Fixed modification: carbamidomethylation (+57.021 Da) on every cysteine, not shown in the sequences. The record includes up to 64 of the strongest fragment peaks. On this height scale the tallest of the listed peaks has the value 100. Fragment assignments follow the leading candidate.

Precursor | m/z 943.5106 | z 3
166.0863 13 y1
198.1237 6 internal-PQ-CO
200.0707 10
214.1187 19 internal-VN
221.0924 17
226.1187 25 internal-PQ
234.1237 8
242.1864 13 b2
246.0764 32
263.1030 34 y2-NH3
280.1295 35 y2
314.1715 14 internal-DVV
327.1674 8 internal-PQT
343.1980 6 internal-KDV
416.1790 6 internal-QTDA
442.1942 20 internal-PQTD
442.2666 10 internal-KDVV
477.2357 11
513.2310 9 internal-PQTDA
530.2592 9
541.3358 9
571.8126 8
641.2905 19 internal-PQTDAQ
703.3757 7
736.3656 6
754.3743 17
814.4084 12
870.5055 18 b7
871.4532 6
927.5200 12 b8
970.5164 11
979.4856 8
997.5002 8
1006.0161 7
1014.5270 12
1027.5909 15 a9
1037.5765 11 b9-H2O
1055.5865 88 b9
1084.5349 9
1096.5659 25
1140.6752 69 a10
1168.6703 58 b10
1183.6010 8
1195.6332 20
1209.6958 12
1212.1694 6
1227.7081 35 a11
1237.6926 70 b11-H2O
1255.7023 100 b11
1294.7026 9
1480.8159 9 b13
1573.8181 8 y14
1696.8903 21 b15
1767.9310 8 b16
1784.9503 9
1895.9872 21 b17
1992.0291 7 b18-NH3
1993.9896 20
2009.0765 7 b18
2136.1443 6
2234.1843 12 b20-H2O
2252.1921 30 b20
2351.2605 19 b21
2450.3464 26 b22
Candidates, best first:
- LKTIREEGQISPQTDAQLKDVVVNF [high, 99%]
Modifications: none
Molecular formula: C124H206N34O41
Theoretical neutral mass: 2827.5080 Da
Precursor mass error: +0.7 ppm
Observed mass: 2827.510 Da
Residues whose order the peaks leave open: L1-K2, T3-E7, P12-Q13, T14-D15, K19-D20

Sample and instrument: The specimen is from Caenorhabditis elegans. Conditions of this sample: strain: syp-4::ha(ie29); gfp::cosa-1(meIs8); genotype: HA-tagged SYP-4, GFP-tagged COSA-1; material: meiotic nuclei from germline; time: young adult (48 hours after L1); medium: peptone-enriched nematode growth medium with E. coli OP50; treatment: bait: anti-HA antibody (SYP-4::HA); extract: anti-HA immunoprecipitation, in-gel digestion. Protease: chymotrypsin.